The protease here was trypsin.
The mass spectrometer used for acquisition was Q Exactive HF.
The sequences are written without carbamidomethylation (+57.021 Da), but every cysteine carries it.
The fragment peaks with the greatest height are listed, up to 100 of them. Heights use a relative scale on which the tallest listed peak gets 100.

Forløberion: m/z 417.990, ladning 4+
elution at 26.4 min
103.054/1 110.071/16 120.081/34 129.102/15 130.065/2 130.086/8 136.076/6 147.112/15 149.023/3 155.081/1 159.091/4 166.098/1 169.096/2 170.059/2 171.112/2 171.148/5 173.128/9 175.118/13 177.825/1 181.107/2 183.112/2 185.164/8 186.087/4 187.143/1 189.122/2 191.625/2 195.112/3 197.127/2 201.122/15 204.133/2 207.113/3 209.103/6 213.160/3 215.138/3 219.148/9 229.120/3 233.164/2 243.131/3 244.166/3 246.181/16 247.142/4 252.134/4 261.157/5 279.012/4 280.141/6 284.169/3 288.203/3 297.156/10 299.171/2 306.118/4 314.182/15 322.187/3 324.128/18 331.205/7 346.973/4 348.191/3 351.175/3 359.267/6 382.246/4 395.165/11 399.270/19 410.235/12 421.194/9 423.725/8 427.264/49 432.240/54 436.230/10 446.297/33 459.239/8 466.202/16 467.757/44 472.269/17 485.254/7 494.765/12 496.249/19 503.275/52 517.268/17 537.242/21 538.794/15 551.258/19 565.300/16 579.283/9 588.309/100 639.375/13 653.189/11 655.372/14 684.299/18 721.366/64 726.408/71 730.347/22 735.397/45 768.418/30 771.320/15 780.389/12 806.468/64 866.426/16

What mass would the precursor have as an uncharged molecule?
That works out to 1667.931 Da: (m/z − 1.00728) × 4.

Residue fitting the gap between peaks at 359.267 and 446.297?
For a gap of 87.030, the match is serine (S), with residue mass 87.032.

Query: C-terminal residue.
K, that is, lysine.

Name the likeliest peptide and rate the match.
KGQILDAHAAAFSLVK
Match probability: 0.99
Alternatives: none

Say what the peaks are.
147.112 (y1), 246.181 (y2), 359.267 (y3), 446.297 (y4), 806.468 (y8), 472.269 (y9++), 565.300 (y11++), 314.182 (b3), 427.264 (b4), 655.372 (b6), 726.408 (b7), 432.240 (b8++), 467.757 (b9++), 503.275 (b10++), 538.794 (b11++), 129.102 (y1-H2O), 130.086 (y1-NH3), 215.138 (y4-NH3++), 169.096 (b2-NH3), 297.156 (b3-NH3), 410.235 (b4-NH3), 423.725 (b8-NH3++), 459.239 (b9-NH3++), 494.765 (b10-NH3++), 399.270 (a4), 173.128 (internal-SL-CO), 181.107 (internal-AH-CO), 183.112 (internal-SL-H2O), 185.164 (internal-LV-CO), 186.087 (internal-GQ), 201.122 (internal-SL), 209.103 (internal-AH), 213.160 (internal-LV), 280.141 (internal-AHA), 299.171 (internal-GQI), 324.128 (internal-DAH), 348.191 (internal-FSL), 351.175 (internal-AHAA), 395.165 (internal-DAHA), 110.071 (imm H), 120.081 (imm F)

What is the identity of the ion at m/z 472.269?
The signal at m/z 472.269 is annotated y9++: the last 9 residues (HAAAFSLVK), charge 2+.

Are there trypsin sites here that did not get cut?
Uncut after K1; total 1.

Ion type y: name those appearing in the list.
y1, y2, y3, y4, y8, y9 and y11.